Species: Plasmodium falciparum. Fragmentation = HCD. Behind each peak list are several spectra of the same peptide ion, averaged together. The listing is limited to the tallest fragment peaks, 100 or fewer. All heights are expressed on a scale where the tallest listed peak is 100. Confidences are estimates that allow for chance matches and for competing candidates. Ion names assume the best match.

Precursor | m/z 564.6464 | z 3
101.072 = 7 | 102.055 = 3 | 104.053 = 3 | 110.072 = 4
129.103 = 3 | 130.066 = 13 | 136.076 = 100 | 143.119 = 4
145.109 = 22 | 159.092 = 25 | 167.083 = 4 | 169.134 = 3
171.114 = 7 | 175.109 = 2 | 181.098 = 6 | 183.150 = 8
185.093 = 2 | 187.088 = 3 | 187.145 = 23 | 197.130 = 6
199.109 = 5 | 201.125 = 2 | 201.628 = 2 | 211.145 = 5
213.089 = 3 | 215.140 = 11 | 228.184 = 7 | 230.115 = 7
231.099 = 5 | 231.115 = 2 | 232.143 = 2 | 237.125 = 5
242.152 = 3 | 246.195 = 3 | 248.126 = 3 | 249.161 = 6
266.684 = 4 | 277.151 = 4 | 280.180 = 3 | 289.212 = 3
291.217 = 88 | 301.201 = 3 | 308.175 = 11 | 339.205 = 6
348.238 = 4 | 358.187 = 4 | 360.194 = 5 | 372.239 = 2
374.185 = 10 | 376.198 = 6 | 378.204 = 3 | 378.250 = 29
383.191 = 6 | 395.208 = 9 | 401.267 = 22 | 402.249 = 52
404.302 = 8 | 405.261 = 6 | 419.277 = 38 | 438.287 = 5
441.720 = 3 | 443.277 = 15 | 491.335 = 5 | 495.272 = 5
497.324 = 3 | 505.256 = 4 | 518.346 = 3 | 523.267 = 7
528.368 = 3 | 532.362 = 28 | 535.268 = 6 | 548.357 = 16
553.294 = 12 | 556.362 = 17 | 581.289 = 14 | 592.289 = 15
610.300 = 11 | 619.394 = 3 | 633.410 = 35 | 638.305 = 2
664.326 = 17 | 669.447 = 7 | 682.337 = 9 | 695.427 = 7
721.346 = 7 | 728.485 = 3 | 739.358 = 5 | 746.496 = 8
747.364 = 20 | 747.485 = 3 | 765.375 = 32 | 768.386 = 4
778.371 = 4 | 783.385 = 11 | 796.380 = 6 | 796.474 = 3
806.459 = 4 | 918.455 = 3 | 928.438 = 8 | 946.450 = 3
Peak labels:
* 291.217 = y1 +K[iTRAQ4plex]
* 419.277 = y2 +Q
* 532.362 = y3 +L
* 266.684 = y3(2+)
* 633.410 = y4 +T
* 746.496 = y5 +L
* 308.175 = b1 +[iTRAQ4plex]-Y
* 395.208 = b2 +S
* 581.289 = b3 +W
* 682.337 = b4 +T
* 783.385 = b5 +T
* 946.450 = b6 +Y
* 401.267 = y2-H2O
* 402.249 = y2-NH3
* 201.628 = y2-NH3(2+)
* 728.485 = y5-H2O
* 664.326 = b4-H2O
* 765.375 = b5-H2O
* 928.438 = b6-H2O
* 280.180 = a1
* 553.294 = a3
* 918.455 = a6
* 187.145 = int. LT-CO
* 197.130 = int. LT-H2O
* 215.140 = int. LT
* 242.152 = int. LQ
* 360.194 = int. TYL-H2O
* 378.204 = int. TYL
* 101.072 = imm. Q
* 136.076 = imm. Y
* 159.092 = imm. W
* 145.109 = whole tag
Candidate sequences:
1. [iTRAQ4plex]-YSWTTYLTLQK[iTRAQ4plex] (prob. 99%)
Formula: C75[13C]6H122N16[15N]2O21; Monoisotopic mass: 1690.9174 Da; Intensity explained: 60%; Order not shown by the fragments: none